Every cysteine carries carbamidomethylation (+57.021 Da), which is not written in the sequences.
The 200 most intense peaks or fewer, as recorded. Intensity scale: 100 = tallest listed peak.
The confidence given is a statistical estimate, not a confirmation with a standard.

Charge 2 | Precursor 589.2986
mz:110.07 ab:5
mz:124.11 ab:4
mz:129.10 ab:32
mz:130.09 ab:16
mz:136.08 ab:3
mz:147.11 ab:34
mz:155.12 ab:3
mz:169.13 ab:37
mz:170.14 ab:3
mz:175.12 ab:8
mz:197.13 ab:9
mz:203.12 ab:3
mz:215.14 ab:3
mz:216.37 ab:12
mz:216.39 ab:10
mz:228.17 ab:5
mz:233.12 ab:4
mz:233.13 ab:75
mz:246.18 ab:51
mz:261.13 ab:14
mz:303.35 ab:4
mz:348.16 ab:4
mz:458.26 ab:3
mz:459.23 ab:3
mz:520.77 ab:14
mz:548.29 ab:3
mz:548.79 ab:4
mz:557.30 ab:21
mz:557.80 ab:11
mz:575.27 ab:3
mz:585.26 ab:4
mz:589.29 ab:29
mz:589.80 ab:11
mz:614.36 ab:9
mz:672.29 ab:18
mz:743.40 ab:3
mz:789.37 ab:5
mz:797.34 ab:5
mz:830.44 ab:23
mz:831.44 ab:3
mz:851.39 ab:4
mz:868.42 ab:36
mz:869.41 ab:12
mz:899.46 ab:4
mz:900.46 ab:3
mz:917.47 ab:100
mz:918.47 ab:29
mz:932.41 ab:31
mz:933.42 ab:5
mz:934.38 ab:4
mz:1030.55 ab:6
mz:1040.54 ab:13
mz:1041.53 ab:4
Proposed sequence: M(+15.99)ISSERPDVK
Confidence: secure
Other contenders: n/a
Modified residues: oxidation on M1; Calculated mass: 1176.5809 Da; Error: +1.5 ppm; Bonds covered: 8 of 9; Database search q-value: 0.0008; Stretches of unproven order: P7-D8
Fragment annotation: 129.10 is y1-H2O+, 130.09 is y1-NH3+, 147.11 is y1+, 197.13 is b2-CH4SO+, 228.17 is y2-H2O+, 233.13 is a2+, 246.18 is y2+, 261.13 is b2+, 348.16 is b3+, 458.26 is y4+, 459.23 is y8++, 557.30 is p-CH4SO++, 557.80 is p-CH4SO++ isotope, 614.36 is y5+, 743.40 is y6+, 830.44 is y7+, 831.44 is y7+ isotope, 868.42 is b8-CH4SO+, 869.41 is b8-CH4SO+ isotope, 899.46 is y8-H2O+, 900.46 is y8-H2O+ isotope, 917.47 is y8+, 918.47 is y8+ isotope, 932.41 is b8+, 933.42 is b8+ isotope, 1030.55 is y9+

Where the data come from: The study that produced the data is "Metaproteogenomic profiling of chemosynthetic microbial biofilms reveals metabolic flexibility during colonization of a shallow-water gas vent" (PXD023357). Recorded for this sample: organism: microbial mat metagenome (Epsilon- and Gammaproteobacteria); material: filamentous microbial biofilm; setting: shallow-water marine gas vent, about 3 m depth; extract: total protein, Laemmli buffer and urea, in-gel trypsin digest; method: label-free nanoLC-MS/MS, C18, Q Exactive HF, data-dependent acquisition. Proteolytic enzyme: trypsin.